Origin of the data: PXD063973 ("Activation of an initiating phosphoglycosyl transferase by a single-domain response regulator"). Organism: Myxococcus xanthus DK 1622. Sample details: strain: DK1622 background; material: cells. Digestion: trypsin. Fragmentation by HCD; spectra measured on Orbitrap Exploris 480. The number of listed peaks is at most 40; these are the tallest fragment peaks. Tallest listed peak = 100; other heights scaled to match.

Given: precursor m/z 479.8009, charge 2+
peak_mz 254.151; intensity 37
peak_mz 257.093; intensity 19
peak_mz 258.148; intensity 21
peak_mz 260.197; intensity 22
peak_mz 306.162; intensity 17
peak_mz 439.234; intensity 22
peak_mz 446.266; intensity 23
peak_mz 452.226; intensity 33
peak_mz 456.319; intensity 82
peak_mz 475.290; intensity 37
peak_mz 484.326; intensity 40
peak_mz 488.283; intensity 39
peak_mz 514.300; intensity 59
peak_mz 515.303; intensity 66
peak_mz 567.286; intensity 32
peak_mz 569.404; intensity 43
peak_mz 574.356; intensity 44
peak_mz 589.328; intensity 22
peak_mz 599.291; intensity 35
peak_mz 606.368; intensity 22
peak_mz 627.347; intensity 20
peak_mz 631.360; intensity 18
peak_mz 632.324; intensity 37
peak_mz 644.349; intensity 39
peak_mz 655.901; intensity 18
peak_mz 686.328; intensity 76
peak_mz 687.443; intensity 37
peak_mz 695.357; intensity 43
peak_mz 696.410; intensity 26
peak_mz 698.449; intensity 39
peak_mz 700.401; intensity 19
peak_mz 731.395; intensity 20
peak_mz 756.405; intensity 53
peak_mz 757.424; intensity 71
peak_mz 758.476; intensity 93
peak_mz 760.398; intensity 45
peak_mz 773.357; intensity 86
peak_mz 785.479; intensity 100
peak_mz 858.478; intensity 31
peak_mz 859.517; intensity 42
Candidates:
- VTALVGAISK: 99%
Error: +1.4 ppm
Matched intensity: 18%
Bond coverage: 5 of 9
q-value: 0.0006
Source protein: Uncharacterized protein (MXAN_7052, Q1CWQ8)
Position in protein: 144-153
Organism: Myxococcus xanthus
Order not fixed by the main ion series: G6-K10
Annotated peaks:
y5	475.290
y6	574.356
y7	687.443
y8	758.476
y9	859.517
b3-H2O	254.151
Likely also present: SSSELPVLK (2+), giving y2 260.197, y4 456.319, y5 569.404, y6 698.449, y7 785.479